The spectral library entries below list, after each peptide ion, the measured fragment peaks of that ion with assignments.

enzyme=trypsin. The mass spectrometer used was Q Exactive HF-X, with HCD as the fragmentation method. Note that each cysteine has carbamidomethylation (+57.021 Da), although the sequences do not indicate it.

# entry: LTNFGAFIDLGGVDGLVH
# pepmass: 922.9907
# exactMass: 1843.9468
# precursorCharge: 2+
m/z | height | label
110.073 | 17.3 | imm H
120.083 | 37.6 | imm F
129.104 | 10.0 | 
136.078 | 10.2 | 
147.115 | 9.4 | 
156.079 | 74.5 | y1
175.122 | 13.3 | 
185.132 | 7.2 | 
185.167 | 7.7 | internal-LV-CO
187.147 | 16.6 | a2
197.131 | 22.7 | b2-H2O
200.142 | 39.9 | 
205.100 | 8.9 | internal-FG
213.164 | 8.2 | internal-LV
215.141 | 30.6 | b2
216.102 | 15.7 | internal-TN
228.138 | 25.9 | internal-LGG
233.169 | 7.7 | internal-FI-CO
234.127 | 39.9 | internal-NF-CO
243.137 | 7.4 | 
255.149 | 42.7 | y2
261.164 | 11.9 | internal-FI
262.121 | 30.5 | internal-NF
276.137 | 19.4 | internal-FGA
284.201 | 9.3 | 
300.947 | 24.8 | 
311.176 | 46.7 | b3-H2O
319.144 | 22.0 | internal-NFG
329.187 | 49.8 | b3
341.222 | 19.2 | 
351.210 | 8.1 | 
363.173 | 8.6 | internal-TNF
373.156 | 12.8 | 
381.200 | 7.6 | 
390.182 | 23.8 | internal-NFGA
403.169 | 8.4 | 
416.738 | 7.0 | 
416.793 | 8.4 | 
424.263 | 22.8 | 
425.256 | 54.5 | y4
431.235 | 7.7 | 
442.274 | 7.8 | 
446.209 | 7.7 | 
448.261 | 26.9 | a4
456.194 | 12.0 | 
458.243 | 8.0 | b4-H2O
474.207 | 19.4 | 
476.256 | 21.7 | b4
491.230 | 8.5 | 
499.258 | 9.2 | 
533.275 | 8.4 | b5
537.259 | 7.1 | 
537.349 | 13.5 | 
538.337 | 7.0 | 
540.283 | 31.9 | y5
559.303 | 17.3 | 
569.285 | 14.8 | 
576.334 | 7.8 | 
586.307 | 15.0 | b6-H2O
587.292 | 28.2 | b6-NH3
598.329 | 9.0 | 
603.259 | 8.5 | 
604.320 | 22.1 | b6
605.311 | 8.8 | 
612.345 | 7.3 | 
620.291 | 8.2 | 
621.279 | 8.0 | 
633.315 | 10.1 | 
638.305 | 7.0 | 
639.362 | 7.7 | 
696.375 | 28.7 | y7
706.369 | 8.1 | 
716.354 | 11.2 | 
727.376 | 19.4 | 
733.388 | 11.2 | 
734.358 | 35.9 | b7-NH3
735.372 | 11.4 | 
751.392 | 16.8 | b7
753.398 | 79.4 | y8
826.443 | 12.1 | 
840.461 | 8.7 | 
846.474 | 7.6 | 
847.449 | 8.5 | b8-NH3
864.476 | 8.1 | b8
866.486 | 54.4 | y9
904.477 | 11.5 | 
937.395 | 22.2 | 
981.511 | 100.0 | y10
1050.487 | 24.0 | 
1094.597 | 70.1 | y11
1179.524 | 29.8 | 
1195.624 | 7.8 | 
1201.733 | 11.7 | 
1241.669 | 86.7 | y12
1292.617 | 40.7 | 
1312.710 | 29.0 | y13
1369.728 | 77.1 | y14
1405.700 | 17.5 | 
1506.738 | 22.1 | 
1516.799 | 17.7 | y15
//
Confidence: near certain, 99%